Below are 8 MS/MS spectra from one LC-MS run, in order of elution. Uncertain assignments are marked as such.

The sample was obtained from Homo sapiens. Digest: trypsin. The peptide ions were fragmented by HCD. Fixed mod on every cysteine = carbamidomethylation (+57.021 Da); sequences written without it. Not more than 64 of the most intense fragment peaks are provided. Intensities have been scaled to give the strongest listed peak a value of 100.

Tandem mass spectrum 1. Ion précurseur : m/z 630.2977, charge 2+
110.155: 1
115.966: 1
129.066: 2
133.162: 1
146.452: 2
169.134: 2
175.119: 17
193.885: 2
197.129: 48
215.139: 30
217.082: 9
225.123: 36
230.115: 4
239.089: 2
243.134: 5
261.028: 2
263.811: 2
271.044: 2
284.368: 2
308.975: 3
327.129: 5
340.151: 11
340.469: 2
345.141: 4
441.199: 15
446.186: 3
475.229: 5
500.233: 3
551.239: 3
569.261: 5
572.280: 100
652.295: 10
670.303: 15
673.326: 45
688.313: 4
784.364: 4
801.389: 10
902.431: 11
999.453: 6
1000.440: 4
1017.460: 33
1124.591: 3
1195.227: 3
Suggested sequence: (+42.01)-SIDTQTPGGADR
Certainty: 99%
Taxon: Homo sapiens | Neutral mass: 1258.581 Da
Fragment matches:
110.155: 1 none
115.966: 1 none
129.066: 2 internal GA
133.162: 1 none
146.452: 2 none
169.134: 2 none
175.119: 17 y1
193.885: 2 none
197.129: 48 none
215.139: 30 a2
217.082: 9 internal DT
225.123: 36 b2-H2O
230.115: 4 internal TQ
239.089: 2 none
243.134: 5 b2
261.028: 2 none
263.811: 2 none
271.044: 2 none
284.368: 2 none
308.975: 3 none
327.129: 5 internal DTQ-H2O
340.151: 11 b3-H2O
340.469: 2 none
345.141: 4 internal DTQ
441.199: 15 b4-H2O
446.186: 3 internal DTQT
475.229: 5 y5
500.233: 3 y10-H2O²⁺
551.239: 3 none
569.261: 5 b5-H2O
572.280: 100 y6
652.295: 10 none
670.303: 15 b6-H2O
673.326: 45 y7
688.313: 4 b6
784.364: 4 y8-NH3
801.389: 10 y8
902.431: 11 y9
999.453: 6 y10-H2O
1000.440: 4 y10-NH3
1017.460: 33 y10
1124.591: 3 none
1195.227: 3 none

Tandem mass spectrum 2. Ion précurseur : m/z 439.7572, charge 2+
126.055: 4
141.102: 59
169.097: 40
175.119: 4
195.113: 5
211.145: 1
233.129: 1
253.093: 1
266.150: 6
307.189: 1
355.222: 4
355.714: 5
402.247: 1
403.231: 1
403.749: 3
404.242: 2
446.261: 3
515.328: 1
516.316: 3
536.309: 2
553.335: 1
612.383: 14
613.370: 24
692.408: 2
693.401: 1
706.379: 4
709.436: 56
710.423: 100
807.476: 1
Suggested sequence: APPPLVQ(+0.98)R
Certainty: 99%
Taxon: Homo sapiens | Neutral mass: 877.500 Da
Fragment matches:
126.055: 4 none
141.102: 59 a2
169.097: 40 b2
175.119: 4 y1
195.113: 5 internal PP
211.145: 1 internal PL
233.129: 1 none
253.093: 1 none
266.150: 6 b3
307.189: 1 y5²⁺
355.222: 4 none
355.714: 5 y6²⁺
402.247: 1 none
403.231: 1 y3
403.749: 3 none
404.242: 2 y7²⁺
446.261: 3 none
515.328: 1 none
516.316: 3 y4
536.309: 2 internal PPLVQ(+0.98)
553.335: 1 none
612.383: 14 none
613.370: 24 y5
692.408: 2 none
693.401: 1 y6-NH3
706.379: 4 none
709.436: 56 none
710.423: 100 y6
807.476: 1 y7

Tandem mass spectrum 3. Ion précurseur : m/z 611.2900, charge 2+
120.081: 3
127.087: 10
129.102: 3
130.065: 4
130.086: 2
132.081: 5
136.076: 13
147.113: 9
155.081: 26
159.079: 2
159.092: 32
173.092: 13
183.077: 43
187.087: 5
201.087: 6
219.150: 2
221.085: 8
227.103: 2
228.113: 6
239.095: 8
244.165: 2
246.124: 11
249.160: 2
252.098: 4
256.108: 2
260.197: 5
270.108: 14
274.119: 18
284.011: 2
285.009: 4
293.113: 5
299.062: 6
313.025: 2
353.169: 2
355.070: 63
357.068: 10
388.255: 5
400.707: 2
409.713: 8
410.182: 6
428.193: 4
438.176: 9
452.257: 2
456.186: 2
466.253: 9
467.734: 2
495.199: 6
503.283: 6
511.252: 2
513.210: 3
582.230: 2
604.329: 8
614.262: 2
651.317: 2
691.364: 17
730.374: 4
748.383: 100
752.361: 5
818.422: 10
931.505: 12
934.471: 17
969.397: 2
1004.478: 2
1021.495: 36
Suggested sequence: (+42.01)-SASWGSTDQLK
Certainty: 99%
Taxon: Homo sapiens | Neutral mass: 1220.565 Da
Fragment matches:
120.081: 3 none
127.087: 10 none
129.102: 3 y1-H2O
130.065: 4 none
130.086: 2 y1-NH3
132.081: 5 none
136.076: 13 none
147.113: 9 y1
155.081: 26 none
159.079: 2 none
159.092: 32 immonium W
173.092: 13 a2
183.077: 43 b2-H2O
187.087: 5 none
201.087: 6 b2
219.150: 2 none
221.085: 8 none
227.103: 2 none
228.113: 6 none
239.095: 8 none
244.165: 2 none
246.124: 11 internal SW-CO
249.160: 2 none
252.098: 4 none
256.108: 2 internal SW-H2O
260.197: 5 y2
270.108: 14 b3-H2O
274.119: 18 internal SW
284.011: 2 none
285.009: 4 none
293.113: 5 none
299.062: 6 none
313.025: 2 none
353.169: 2 none
355.070: 63 none
357.068: 10 none
388.255: 5 y3
400.707: 2 none
409.713: 8 none
410.182: 6 none
428.193: 4 none
438.176: 9 none
452.257: 2 none
456.186: 2 b4-H2O
466.253: 9 none
467.734: 2 y8²⁺
495.199: 6 none
503.283: 6 y4
511.252: 2 y9²⁺
513.210: 3 b5-H2O
582.230: 2 none
604.329: 8 y5
614.262: 2 none
651.317: 2 none
691.364: 17 y6
730.374: 4 y7-H2O
748.383: 100 y7
752.361: 5 none
818.422: 10 none
931.505: 12 none
934.471: 17 y8
969.397: 2 none
1004.478: 2 y9-NH3
1021.495: 36 y9

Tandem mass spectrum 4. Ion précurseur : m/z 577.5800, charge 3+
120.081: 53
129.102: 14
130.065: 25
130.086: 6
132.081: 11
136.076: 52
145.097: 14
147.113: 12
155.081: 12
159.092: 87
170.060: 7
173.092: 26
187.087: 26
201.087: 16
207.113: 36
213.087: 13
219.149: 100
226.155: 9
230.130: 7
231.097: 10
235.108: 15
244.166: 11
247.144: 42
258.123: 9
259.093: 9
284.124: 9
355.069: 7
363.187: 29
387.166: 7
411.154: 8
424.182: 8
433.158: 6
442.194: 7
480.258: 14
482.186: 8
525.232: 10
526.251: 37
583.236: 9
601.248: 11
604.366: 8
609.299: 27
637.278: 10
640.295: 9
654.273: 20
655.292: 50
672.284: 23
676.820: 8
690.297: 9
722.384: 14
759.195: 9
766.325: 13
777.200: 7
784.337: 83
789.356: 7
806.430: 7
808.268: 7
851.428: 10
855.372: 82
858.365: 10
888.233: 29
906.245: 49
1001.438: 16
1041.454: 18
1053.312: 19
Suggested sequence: ATQ(+0.98)TESAWAEEYSEK
Certainty: 90%
Taxon: Homo sapiens | Neutral mass: 1729.718 Da
Fragment matches:
120.081: 53 none
129.102: 14 y1-H2O
130.065: 25 none
130.086: 6 y1-NH3
132.081: 11 none
136.076: 52 immonium Y
145.097: 14 a2
147.113: 12 y1
155.081: 12 b2-H2O
159.092: 87 immonium W
170.060: 7 none
173.092: 26 b2
187.087: 26 none
201.087: 16 internal AE
207.113: 36 none
213.087: 13 internal TQ(+0.98)-H2O
219.149: 100 none
226.155: 9 none
230.130: 7 internal AW-CO
231.097: 10 internal TQ(+0.98)
235.108: 15 none
244.166: 11 none
247.144: 42 none
258.123: 9 internal AW
259.093: 9 internal EE
284.124: 9 b3-H2O
355.069: 7 none
363.187: 29 y3
387.166: 7 internal WAE
411.154: 8 none
424.182: 8 none
433.158: 6 none
442.194: 7 none
480.258: 14 none
482.186: 8 none
525.232: 10 none
526.251: 37 y4
583.236: 9 none
601.248: 11 b6-H2O
604.366: 8 none
609.299: 27 none
637.278: 10 y5-H2O
640.295: 9 none
654.273: 20 none
655.292: 50 y5
672.284: 23 b7-H2O
676.820: 8 none
690.297: 9 b7
722.384: 14 none
759.195: 9 none
766.325: 13 y6-H2O
777.200: 7 none
784.337: 83 y6
789.356: 7 none
806.430: 7 none
808.268: 7 none
851.428: 10 none
855.372: 82 y7
858.365: 10 b8-H2O
888.233: 29 none
906.245: 49 none
1001.438: 16 none
1041.454: 18 y8
1053.312: 19 none

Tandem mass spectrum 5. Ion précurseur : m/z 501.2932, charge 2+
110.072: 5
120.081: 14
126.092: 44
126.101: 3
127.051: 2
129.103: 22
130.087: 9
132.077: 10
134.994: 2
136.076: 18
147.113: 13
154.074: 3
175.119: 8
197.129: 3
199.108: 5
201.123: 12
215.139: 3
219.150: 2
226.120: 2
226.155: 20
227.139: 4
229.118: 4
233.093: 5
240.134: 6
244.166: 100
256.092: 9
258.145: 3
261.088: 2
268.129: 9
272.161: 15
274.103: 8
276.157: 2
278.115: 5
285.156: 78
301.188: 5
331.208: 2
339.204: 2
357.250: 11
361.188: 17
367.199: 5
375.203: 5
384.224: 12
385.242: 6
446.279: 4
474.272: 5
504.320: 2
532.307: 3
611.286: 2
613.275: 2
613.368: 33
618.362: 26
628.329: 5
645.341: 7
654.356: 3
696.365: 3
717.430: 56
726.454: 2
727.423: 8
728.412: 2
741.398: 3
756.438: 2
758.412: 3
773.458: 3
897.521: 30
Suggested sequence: (+42.01)-NKVNFIPK
Certainty: 99%
Taxon: Homo sapiens | Neutral mass: 1000.572 Da
Fragment matches:
110.072: 5 none
120.081: 14 immonium F
126.092: 44 none
126.101: 3 none
127.051: 2 none
129.103: 22 y1-H2O
130.087: 9 y1-NH3
132.077: 10 none
134.994: 2 none
136.076: 18 none
147.113: 13 y1
154.074: 3 none
175.119: 8 none
197.129: 3 none
199.108: 5 none
201.123: 12 none
215.139: 3 none
219.150: 2 none
226.120: 2 none
226.155: 20 y2-H2O
227.139: 4 y2-NH3
229.118: 4 none
233.093: 5 none
240.134: 6 none
244.166: 100 y2
256.092: 9 none
258.145: 3 none
261.088: 2 none
268.129: 9 b2-NH3
272.161: 15 none
274.103: 8 none
276.157: 2 none
278.115: 5 none
285.156: 78 b2
301.188: 5 none
331.208: 2 none
339.204: 2 none
357.250: 11 y3
361.188: 17 internal VNF
367.199: 5 b3-NH3
375.203: 5 internal NFI
384.224: 12 b3
385.242: 6 none
446.279: 4 none
474.272: 5 internal VNFI
504.320: 2 y4
532.307: 3 none
611.286: 2 none
613.275: 2 none
613.368: 33 none
618.362: 26 y5
628.329: 5 none
645.341: 7 b5
654.356: 3 none
696.365: 3 none
717.430: 56 y6
726.454: 2 none
727.423: 8 none
728.412: 2 none
741.398: 3 b6-NH3
756.438: 2 none
758.412: 3 none
773.458: 3 none
897.521: 30 none

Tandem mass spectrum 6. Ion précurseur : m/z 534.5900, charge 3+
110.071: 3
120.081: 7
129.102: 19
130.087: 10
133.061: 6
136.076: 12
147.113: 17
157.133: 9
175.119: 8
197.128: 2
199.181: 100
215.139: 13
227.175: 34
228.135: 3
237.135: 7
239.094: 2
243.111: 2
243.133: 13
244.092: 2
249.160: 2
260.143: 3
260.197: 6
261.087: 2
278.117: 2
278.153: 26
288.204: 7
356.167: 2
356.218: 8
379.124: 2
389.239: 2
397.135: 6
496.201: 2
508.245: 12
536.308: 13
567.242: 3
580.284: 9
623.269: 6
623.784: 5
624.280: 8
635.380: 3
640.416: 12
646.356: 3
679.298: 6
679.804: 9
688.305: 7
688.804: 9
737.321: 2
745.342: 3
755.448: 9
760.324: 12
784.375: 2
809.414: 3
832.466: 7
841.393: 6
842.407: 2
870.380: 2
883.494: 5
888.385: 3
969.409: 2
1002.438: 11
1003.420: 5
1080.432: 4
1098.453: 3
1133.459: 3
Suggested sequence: LLELMNQHDTEMK
Certainty: 90%
Taxon: Homo sapiens | Neutral mass: 1600.748 Da
Fragment matches:
110.071: 3 immonium H
120.081: 7 none
129.102: 19 y1-H2O
130.087: 10 y1-NH3
133.061: 6 none
136.076: 12 none
147.113: 17 y1
157.133: 9 none
175.119: 8 none
197.128: 2 none
199.181: 100 a2
215.139: 13 internal LE-CO
227.175: 34 b2
228.135: 3 none
237.135: 7 none
239.094: 2 none
243.111: 2 none
243.133: 13 internal LE
244.092: 2 none
249.160: 2 none
260.143: 3 y2-H2O
260.197: 6 none
261.087: 2 none
278.117: 2 none
278.153: 26 y2
288.204: 7 none
356.167: 2 none
356.218: 8 b3
379.124: 2 none
389.239: 2 none
397.135: 6 none
496.201: 2 none
508.245: 12 y4
536.308: 13 none
567.242: 3 y9²⁺
580.284: 9 none
623.269: 6 y5
623.784: 5 y10²⁺
624.280: 8 none
635.380: 3 none
640.416: 12 none
646.356: 3 none
679.298: 6 y11-H2O²⁺
679.804: 9 y11-H2O²⁺ 13C
688.305: 7 y11²⁺
688.804: 9 y11²⁺ 13C
737.321: 2 none
745.342: 3 none
755.448: 9 none
760.324: 12 y6
784.375: 2 none
809.414: 3 none
832.466: 7 none
841.393: 6 none
842.407: 2 none
870.380: 2 y7-H2O
883.494: 5 none
888.385: 3 y7
969.409: 2 none
1002.438: 11 y8
1003.420: 5 none
1080.432: 4 none
1098.453: 3 none
1133.459: 3 y9

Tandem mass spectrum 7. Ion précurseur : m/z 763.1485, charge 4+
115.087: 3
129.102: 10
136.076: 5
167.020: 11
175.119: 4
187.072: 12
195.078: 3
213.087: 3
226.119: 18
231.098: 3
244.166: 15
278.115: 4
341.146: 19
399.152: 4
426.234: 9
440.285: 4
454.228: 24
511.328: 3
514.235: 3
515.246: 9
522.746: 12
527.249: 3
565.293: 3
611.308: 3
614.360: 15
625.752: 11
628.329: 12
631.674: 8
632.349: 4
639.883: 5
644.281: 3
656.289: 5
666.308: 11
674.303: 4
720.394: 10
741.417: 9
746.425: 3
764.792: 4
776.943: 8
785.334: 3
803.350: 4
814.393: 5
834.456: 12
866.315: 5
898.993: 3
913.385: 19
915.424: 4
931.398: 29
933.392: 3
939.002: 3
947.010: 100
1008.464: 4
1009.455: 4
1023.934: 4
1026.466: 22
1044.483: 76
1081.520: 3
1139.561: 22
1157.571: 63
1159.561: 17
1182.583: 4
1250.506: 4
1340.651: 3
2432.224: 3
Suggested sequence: ETGEKEEQLIPQDIPDGHRAPPPLVQR
Certainty: 90%
Taxon: Homo sapiens | Neutral mass: 3048.565 Da
Fragment matches:
115.087: 3 none
129.102: 10 none
136.076: 5 none
167.020: 11 none
175.119: 4 y1
187.072: 12 internal GE
195.078: 3 none
213.087: 3 b2-H2O
226.119: 18 internal PQ
231.098: 3 b2
244.166: 15 none
278.115: 4 none
341.146: 19 internal PQD
399.152: 4 b4-H2O
426.234: 9 none
440.285: 4 none
454.228: 24 internal IPQD
511.328: 3 none
514.235: 3 b9-NH3²⁺
515.246: 9 internal KEEQ
522.746: 12 b9²⁺
527.249: 3 b5-H2O
565.293: 3 none
611.308: 3 none
614.360: 15 y11²⁺
625.752: 11 none
628.329: 12 none
631.674: 8 y17³⁺
632.349: 4 none
639.883: 5 none
644.281: 3 none
656.289: 5 b6-H2O
666.308: 11 internal PQDIPD
674.303: 4 b6
720.394: 10 y13²⁺
741.417: 9 none
746.425: 3 none
764.792: 4 none
776.943: 8 y14²⁺
785.334: 3 b7-H2O
803.350: 4 b7
814.393: 5 none
834.456: 12 y15²⁺
866.315: 5 none
898.993: 3 none
913.385: 19 b8-H2O
915.424: 4 none
931.398: 29 b8
933.392: 3 none
939.002: 3 none
947.010: 100 y17²⁺
1008.464: 4 none
1009.455: 4 none
1023.934: 4 none
1026.466: 22 b9-H2O
1044.483: 76 b9
1081.520: 3 none
1139.561: 22 b10-H2O
1157.571: 63 b10
1159.561: 17 none
1182.583: 4 none
1250.506: 4 none
1340.651: 3 none
2432.224: 3 none

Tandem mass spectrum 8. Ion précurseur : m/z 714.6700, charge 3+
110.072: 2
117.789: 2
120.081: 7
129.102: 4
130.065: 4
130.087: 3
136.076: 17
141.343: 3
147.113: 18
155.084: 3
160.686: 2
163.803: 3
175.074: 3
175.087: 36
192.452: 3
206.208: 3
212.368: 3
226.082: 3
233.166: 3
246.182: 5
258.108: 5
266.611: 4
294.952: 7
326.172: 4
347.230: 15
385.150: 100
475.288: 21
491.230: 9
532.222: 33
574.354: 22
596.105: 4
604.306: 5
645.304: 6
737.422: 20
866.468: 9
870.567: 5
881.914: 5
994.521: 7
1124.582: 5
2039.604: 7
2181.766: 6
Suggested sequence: Q(+0.98)AWFIENEEQEYVQTVK
Certainty: 60%
Also possible: QAWFIEN(+0.98)EEQEYVQTVK (confidence 35%)
Taxon: Homo sapiens | Neutral mass: 2140.988 Da
Fragment matches (best match):
110.072: 2 none
117.789: 2 none
120.081: 7 immonium F
129.102: 4 y1-H2O
130.065: 4 none
130.087: 3 y1-NH3
136.076: 17 immonium Y
141.343: 3 none
147.113: 18 y1
155.084: 3 none
160.686: 2 none
163.803: 3 none
175.074: 3 none
175.087: 36 none
192.452: 3 none
206.208: 3 none
212.368: 3 none
226.082: 3 none
233.166: 3 none
246.182: 5 y2
258.108: 5 none
266.611: 4 none
294.952: 7 none
326.172: 4 none
347.230: 15 y3
385.150: 100 none
475.288: 21 y4
491.230: 9 none
532.222: 33 none
574.354: 22 y5
596.105: 4 none
604.306: 5 none
645.304: 6 none
737.422: 20 y6
866.468: 9 y7
870.567: 5 none
881.914: 5 none
994.521: 7 y8
1124.582: 5 none
2039.604: 7 none
2181.766: 6 none